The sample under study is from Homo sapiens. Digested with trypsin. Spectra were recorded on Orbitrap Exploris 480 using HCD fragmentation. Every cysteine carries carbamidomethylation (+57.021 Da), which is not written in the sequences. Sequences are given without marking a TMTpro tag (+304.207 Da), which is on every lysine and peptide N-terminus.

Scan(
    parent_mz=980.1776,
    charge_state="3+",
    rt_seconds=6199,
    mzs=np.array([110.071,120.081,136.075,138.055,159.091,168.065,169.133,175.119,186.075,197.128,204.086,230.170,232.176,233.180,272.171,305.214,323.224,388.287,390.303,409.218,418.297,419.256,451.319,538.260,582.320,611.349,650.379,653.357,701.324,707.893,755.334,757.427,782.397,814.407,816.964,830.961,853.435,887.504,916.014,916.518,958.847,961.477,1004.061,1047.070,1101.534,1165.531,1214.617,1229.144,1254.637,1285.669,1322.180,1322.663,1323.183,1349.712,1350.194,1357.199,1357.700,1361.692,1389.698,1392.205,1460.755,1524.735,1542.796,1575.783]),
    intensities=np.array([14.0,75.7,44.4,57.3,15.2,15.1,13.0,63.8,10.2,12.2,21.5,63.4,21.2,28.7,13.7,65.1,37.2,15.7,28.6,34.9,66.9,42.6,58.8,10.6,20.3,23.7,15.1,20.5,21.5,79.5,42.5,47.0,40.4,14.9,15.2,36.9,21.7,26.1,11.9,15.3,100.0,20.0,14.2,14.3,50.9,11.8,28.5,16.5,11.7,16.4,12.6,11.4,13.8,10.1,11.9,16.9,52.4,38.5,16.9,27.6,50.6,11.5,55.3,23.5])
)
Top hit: unknown